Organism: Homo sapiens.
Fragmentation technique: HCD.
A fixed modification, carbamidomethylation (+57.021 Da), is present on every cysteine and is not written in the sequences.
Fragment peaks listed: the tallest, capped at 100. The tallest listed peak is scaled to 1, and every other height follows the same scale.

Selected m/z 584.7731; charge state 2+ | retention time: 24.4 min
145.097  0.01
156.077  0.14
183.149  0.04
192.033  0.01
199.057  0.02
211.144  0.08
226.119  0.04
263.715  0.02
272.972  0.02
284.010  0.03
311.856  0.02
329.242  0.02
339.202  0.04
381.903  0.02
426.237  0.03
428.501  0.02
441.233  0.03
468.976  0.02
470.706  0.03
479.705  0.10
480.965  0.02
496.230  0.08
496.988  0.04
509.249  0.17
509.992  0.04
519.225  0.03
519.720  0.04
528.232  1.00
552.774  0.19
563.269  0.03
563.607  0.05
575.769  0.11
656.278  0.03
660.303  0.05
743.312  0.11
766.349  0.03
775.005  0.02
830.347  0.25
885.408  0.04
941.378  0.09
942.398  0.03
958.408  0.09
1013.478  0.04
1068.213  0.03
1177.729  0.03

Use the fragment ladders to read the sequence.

The neutral mass is 1167.532 Da for the 2+ precursor at m/z 584.7731.

From the C-terminus, the y series, with water plus one proton (19.018) as its origin:
y1 156.077: +137.059 = H
y? 509.249: +353.172 = a gap (residues unknown)
y? 656.278: +147.029 = M(+15.99)
y? 743.312: +87.034 = S
y? 830.347: +87.035 = S
y? 958.408: +128.061 = Q
Subtracting the last y ion from MH+: 210.13 = possibly L/I + P (order not shown)

Stepping through the b ions from the N-terminus, beginning from a proton (1.007):
b2 211.144: +210.137 = possibly L/I + P (order not shown)
b3 339.202: +128.058 = Q
b4 426.237: +87.035 = S
b6 660.303: +234.066 = possibly M(+15.99) + S (order not shown)
b8 885.408: +225.105 = possibly P + Q (order not shown)
b9 1013.478: +128.070 = Q
What is left from the last b ion to MH+ less water: 137.05 = H

Sequence with mass gaps: <210.137>QSSM(+15.99)<225.105>QH.

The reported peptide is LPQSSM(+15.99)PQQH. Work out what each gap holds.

The gap of 210.137 is LP, calculated 210.137.
The gap of 225.105 is PQ, calculated 225.111.
Total: 1167.534 Da calculated, 1167.532 Da from the precursor.

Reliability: firm
What each peak is: 156.077 (y1+ +H), 509.249 (y4+ +PQQ), 656.278 (y5+ +M(+15.99)), 743.312 (y6+ +S), 830.347 (y7+ +S), 958.408 (y8+ +Q), 479.705 (y8++), 528.232 (y9++ +P), 211.144 (b2+ +LP), 339.202 (b3+ +Q), 426.237 (b4+ +S), 660.303 (b6+ +SM(+15.99)), 885.408 (b8+ +PQ), 1013.478 (b9+ +Q), 766.349 (y7-CH4SO+), 941.378 (y8-NH3+), 470.706 (y8-H2O++), 519.225 (y9-H2O++), 519.720 (y9-NH3++), 496.230 (b5-NH3+), 183.149 (a2+), 552.774 (prec-CH4SO++), 575.769 (prec-H2O++), 226.119 (int(PQ))